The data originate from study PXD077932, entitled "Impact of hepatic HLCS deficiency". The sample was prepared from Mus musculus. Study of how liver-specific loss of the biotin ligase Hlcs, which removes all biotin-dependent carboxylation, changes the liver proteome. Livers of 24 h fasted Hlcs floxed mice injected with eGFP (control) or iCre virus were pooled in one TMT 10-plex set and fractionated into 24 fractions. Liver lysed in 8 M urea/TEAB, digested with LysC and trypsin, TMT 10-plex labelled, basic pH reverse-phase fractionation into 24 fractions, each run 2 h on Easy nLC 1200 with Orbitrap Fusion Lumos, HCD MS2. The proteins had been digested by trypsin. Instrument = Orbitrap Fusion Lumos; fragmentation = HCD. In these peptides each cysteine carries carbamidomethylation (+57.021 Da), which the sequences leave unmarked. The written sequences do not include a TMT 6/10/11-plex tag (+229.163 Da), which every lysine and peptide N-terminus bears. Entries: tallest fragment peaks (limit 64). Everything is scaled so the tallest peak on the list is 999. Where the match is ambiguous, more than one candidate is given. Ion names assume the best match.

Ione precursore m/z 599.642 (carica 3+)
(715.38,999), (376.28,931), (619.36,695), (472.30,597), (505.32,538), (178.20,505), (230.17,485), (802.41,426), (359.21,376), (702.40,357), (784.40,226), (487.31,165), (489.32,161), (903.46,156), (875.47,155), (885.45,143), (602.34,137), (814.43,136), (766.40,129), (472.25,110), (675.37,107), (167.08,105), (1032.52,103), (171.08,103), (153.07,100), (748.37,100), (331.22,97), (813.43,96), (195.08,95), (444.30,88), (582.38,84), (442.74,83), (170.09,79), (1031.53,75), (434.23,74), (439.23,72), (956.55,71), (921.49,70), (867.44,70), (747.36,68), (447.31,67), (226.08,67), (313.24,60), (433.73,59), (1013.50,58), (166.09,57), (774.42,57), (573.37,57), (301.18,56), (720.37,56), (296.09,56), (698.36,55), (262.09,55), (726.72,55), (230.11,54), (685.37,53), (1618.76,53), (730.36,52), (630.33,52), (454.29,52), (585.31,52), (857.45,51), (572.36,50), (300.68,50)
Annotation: 376.28 -> y1 +K, 505.32 -> y2 +E, 619.36 -> y3 +N, 766.40 -> y4 +M(ox), 359.21 -> b1 +E, 472.30 -> b2 +L, 715.38 -> b4 +QD, 802.41 -> b5 +S, 903.46 -> b6 +T, 1031.53 -> b7 +Q, 487.31 -> y2-H2O, 602.34 -> y3-NH3, 301.18 -> y3-H2O^2, 702.40 -> y4-CH4SO, 454.29 -> b2-H2O, 698.36 -> b4-NH3, 784.40 -> b5-H2O, 885.45 -> b6-H2O, 1013.50 -> b7-H2O, 331.22 -> a1, 444.30 -> a2, 572.36 -> a3, 774.42 -> a5, 875.47 -> a6, 230.11 -> TQ internal, 262.09 -> M(ox)N internal, 230.17 -> whole tag
Candidate: ELQDSTQM(ox)NEK
Estimated confidence: almost certain
Modified residues: oxidation on M8
Chemical formula: C68[13C]8H127N17[15N]2O28S
Matched intensity: 69%
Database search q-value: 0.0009
From protein: Cullin-2 (Cul2, Q9D4H8)
Measured neutral mass: 1795.904 Da
Order not fixed by the main ion series: Q3-D4